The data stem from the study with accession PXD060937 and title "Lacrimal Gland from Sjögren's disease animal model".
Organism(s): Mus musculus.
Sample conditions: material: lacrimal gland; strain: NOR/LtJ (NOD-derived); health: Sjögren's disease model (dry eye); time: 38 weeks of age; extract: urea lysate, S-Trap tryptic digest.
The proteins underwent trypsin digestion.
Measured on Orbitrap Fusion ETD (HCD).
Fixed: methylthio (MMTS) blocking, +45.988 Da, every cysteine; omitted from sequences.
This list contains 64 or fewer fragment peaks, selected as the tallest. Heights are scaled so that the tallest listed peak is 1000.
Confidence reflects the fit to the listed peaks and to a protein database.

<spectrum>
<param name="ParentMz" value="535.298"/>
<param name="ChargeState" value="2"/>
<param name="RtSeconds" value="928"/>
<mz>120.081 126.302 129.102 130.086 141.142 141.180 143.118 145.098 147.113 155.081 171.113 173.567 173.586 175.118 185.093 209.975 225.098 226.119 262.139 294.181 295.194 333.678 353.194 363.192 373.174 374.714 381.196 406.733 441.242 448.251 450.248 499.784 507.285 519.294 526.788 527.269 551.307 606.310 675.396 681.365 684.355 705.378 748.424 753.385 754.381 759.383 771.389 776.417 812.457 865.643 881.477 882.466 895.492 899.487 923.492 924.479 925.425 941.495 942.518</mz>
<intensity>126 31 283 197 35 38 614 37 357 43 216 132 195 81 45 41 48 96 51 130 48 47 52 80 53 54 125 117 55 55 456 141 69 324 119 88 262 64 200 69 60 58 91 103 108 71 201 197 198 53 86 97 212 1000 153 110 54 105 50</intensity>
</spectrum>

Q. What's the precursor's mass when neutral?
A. (m/z − 1.00728) × 2 = 1068.581 Da.

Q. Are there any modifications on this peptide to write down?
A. No, none.

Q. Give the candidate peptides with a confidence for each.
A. AVSHRPGAFK
Probability: 99%

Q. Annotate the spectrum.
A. imm. F (120.081), y(1)-H2O (129.102), y(1)-NH3 (130.086), a(2) (143.118), y(1) (147.113), internal-PG (155.081), b(2) (171.113), internal-SH (225.098), internal-PGA (226.119), y(2) (294.181), b(7)++ (353.194), y(7)++ (406.733), y(8)-H2O++ (441.242), y(8)++ (450.248), y(9)++ (499.784), y(5) (519.294), precursor-NH3++ (526.788), b(5) (551.307), y(6) (675.396), b(7) (705.378), a(8) (748.424), b(8)-NH3 (759.383), b(8) (776.417), y(7) (812.457), y(8)-H2O (881.477), y(8)-NH3 (882.466), a(9) (895.492), y(8) (899.487), b(9) (923.492)

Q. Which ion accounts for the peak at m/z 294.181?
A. Identity of m/z 294.181: y(2) - the last 2 residues (FK), charge 1+.

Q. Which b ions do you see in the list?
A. b2, b5, b7, b8 and b9.

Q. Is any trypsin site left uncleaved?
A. None present.

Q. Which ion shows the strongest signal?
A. The ion at m/z 899.487 is y(8), corresponding to the last 8 residues (SHRPGAFK), charge 1+.